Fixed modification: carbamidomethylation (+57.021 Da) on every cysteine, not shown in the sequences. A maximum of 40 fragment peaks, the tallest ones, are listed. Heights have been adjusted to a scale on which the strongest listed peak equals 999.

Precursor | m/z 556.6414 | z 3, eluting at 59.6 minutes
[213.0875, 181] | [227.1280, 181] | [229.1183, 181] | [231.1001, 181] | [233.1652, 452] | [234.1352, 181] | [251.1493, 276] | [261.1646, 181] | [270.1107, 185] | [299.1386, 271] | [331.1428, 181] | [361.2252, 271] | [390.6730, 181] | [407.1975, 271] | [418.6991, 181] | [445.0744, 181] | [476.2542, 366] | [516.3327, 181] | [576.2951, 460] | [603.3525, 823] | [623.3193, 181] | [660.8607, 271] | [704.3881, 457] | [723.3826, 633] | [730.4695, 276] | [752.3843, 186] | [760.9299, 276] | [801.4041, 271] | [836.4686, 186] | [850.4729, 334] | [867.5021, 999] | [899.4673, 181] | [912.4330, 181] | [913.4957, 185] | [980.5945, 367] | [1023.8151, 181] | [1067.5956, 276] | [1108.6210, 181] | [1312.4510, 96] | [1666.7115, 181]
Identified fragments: a_2+ = 233.1652 | b_2+ = 261.1646 | y_10++ = 603.3525 | y_11++ = 660.8607 | y_12++ = 704.3881 | y_13++ = 760.9299 | b_7+ = 801.4041 | y_7-NH3+ = 850.4729 | y_7+ = 867.5021 | y_8+ = 980.5945
Peptide candidates:
- FLSDPQIHTILVER (90%)
Modifications: none | Monoisotopic mass: 1666.9043 Da | Mass error: -1.1 ppm | Bond coverage: 6 of 13 | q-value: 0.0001

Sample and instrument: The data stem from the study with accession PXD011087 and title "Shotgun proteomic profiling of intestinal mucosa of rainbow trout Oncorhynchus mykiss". The sample material stems from Oncorhynchus mykiss. Rainbow trout were bath-exposed to Yersinia ruckeri biotype 1 (CSF007-82) or biotype 2 (A7959-11), or mock-exposed to sterile broth, and the posterior intestinal mucosa was sampled to profile proteome changes. Pools of three fish form three biological replicates per group; these runs are the information-dependent acquisition runs at 3 days post exposure. The peptides result from digestion with trypsin. Instrument: TripleTOF 5600.